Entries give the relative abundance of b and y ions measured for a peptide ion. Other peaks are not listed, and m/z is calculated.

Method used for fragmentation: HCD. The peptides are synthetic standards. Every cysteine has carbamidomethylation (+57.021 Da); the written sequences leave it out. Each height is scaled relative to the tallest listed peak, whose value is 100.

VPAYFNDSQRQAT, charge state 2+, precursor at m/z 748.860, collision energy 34
120.066 = 3 <y1>
191.103 = 2 <y2>
197.128 = 54 <b2>
268.166 = 43 <b3>
319.161 = 1 <y3>
431.229 = 13 <b4>
475.262 = 13 <y4>
578.297 = 2 <b5>
589.783 = 2 <b10^2>
603.321 = 8 <y5>
615.281 = 3 <y10^2>
653.812 = 4 <b11^2>
689.331 = 4 <b12^2>
690.353 = 64 <y6>
692.340 = 1 <b6>
699.326 = 37 <y12^2>
805.380 = 27 <y7>
807.367 = 2 <b7>
919.423 = 69 <y8>
1022.458 = 2 <b9>
1066.491 = 100 <y9>
1178.559 = 1 <b10>
1229.555 = 72 <y10>
1300.592 = 69 <y11>
1397.644 = 15 <y12>

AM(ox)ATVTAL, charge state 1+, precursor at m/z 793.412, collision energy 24
290.117 = 11 <b3>
391.165 = 26 <b4>
490.233 = 82 <b5>
504.303 = 13 <y5>
575.340 = 11 <y6>
591.281 = 48 <b6>
662.318 = 100 <b7>

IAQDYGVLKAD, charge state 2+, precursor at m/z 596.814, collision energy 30
134.045 = 100 <y1>
185.128 = 61 <b2>
205.082 = 68 <y2>
313.187 = 17 <b3>
333.177 = 87 <y3>
383.211 = 8 <y7^2>
428.214 = 20 <b4>
446.261 = 72 <y4>
504.753 = 16 <y9^2>
530.295 = 8 <b10^2>
540.272 = 8 <y10^2>
545.329 = 17 <y5>
602.351 = 80 <y6>
765.414 = 61 <y7>
860.451 = 21 <b8>
880.441 = 66 <y8>
1008.500 = 41 <y9>
1079.537 = 61 <y10>

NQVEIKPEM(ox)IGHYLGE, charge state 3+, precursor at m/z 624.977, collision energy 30
148.060 = 23 <y1>
205.082 = 21 <y2>
243.109 = 100 <b2>
318.166 = 9 <y3>
342.177 = 19 <b3>
471.220 = 6 <b4>
481.229 = 6 <y4>
543.268 = 10 <b9^2>
581.266 = 17 <y10^2>
599.810 = 5 <b10^2>
618.288 = 6 <y5>
645.313 = 28 <y11^2>
675.310 = 12 <y6>
696.851 = 5 <b12^2>
701.855 = 21 <y12^2>
766.377 = 33 <y13^2>
788.394 = 8 <y7>
815.911 = 45 <y14^2>
879.940 = 1 <y15^2>
935.429 = 3 <y8>
1085.530 = 1 <b9>
1161.525 = 35 <y10>
1289.620 = 3 <y11>

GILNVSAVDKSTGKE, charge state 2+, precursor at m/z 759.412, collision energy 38
148.060 = 14 <y1>
171.113 = 72 <b2>
276.155 = 18 <y2>
284.197 = 42 <b3>
333.177 = 18 <y3>
398.240 = 22 <b4>
434.225 = 19 <y4>
467.746 = 2 <y9^2>
497.308 = 12 <b5>
511.262 = 10 <y10^2>
521.257 = 36 <y5>
584.340 = 5 <b6>
617.817 = 5 <y12^2>
649.352 = 58 <y6>
764.378 = 37 <y7>
863.447 = 29 <y8>
934.484 = 28 <y9>
1021.516 = 100 <y10>
1120.584 = 24 <y11>
1234.627 = 19 <y12>
1347.711 = 6 <y13>

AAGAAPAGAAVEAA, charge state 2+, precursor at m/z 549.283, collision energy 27
143.081 = 19 <b2>
161.092 = 100 <y2>
200.103 = 33 <b3>
271.140 = 48 <b4>
290.135 = 14 <y3>
342.177 = 49 <b5>
531.277 = 17 <y6>
567.289 = 16 <b8>
638.326 = 33 <b9>
709.363 = 74 <b10>
756.389 = 55 <y9>
808.431 = 46 <b11>
827.426 = 18 <y10>
898.463 = 93 <y11>
937.474 = 60 <b12>

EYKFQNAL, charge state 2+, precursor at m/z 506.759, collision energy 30
132.102 = 100 <y1>
203.139 = 50 <y2>
293.113 = 7 <b2>
317.182 = 8 <y3>
405.693 = 6 <b6^2>
421.208 = 4 <b3>
441.211 = 3 <b7^2>
445.241 = 4 <y4>
568.277 = 13 <b4>
696.335 = 14 <b5>
720.404 = 36 <y6>
810.378 = 19 <b6>
881.415 = 14 <b7>
883.467 = 6 <y7>

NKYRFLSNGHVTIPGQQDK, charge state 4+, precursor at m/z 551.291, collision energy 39
136.074 = 20 <immonium Y>
147.113 = 24 <y1>
237.131 = 3 <b5^3>
243.145 = 4 <b2>
262.140 = 9 <y2>
281.658 = 2 <b4^2>
336.669 = 31 <y6^2>
390.198 = 11 <y3>
406.208 = 2 <b3>
406.544 = 7 <b10^3>
411.735 = 1 <b6^2>
439.567 = 2 <b11^3>
455.251 = 1 <b7^2>
473.249 = 6 <b12^3>
512.272 = 2 <b8^2>
518.257 = 6 <y4>
540.783 = 14 <b9^2>
543.295 = 16 <b14^3>
562.310 = 2 <b4>
575.278 = 28 <y5>
609.312 = 41 <b10^2>
658.847 = 6 <b11^2>
672.331 = 100 <y6>
709.378 = 6 <b5>
765.912 = 2 <b13^2>
785.415 = 6 <y7>
822.462 = 3 <b6>
886.463 = 6 <y8>
909.494 = 1 <b7>
985.531 = 2 <y9>
1023.537 = 2 <b8>
1080.558 = 14 <b9>

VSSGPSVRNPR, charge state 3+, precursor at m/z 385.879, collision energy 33
175.119 = 6 <y1>
187.108 = 5 <b2>
272.172 = 6 <y2>
321.196 = 1 <y5^2>
364.712 = 1 <y6^2>
386.215 = 5 <y3>
413.238 = 5 <y7^2>
441.749 = 11 <y8^2>
485.265 = 45 <y9^2>
528.781 = 100 <y10^2>

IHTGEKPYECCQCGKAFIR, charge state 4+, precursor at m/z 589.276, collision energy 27
175.119 = 2 <y1>
251.150 = 38 <b2>
352.198 = 5 <b3>
435.271 = 2 <y3>
506.309 = 7 <y4>
538.262 = 2 <b5>
563.583 = 12 <y13^3>
570.276 = 2 <y9^2>
606.281 = 6 <y14^3>
634.404 = 1 <y5>
650.291 = 7 <y10^2>
666.357 = 2 <b6>
668.303 = 14 <y16^3>
691.425 = 5 <y6>
701.985 = 100 <y17^3>
714.813 = 6 <y11^2>
747.671 = 5 <y18^3>
796.344 = 4 <y12^2>
844.871 = 25 <y13^2>
851.456 = 2 <y7>
908.918 = 1 <y14^2>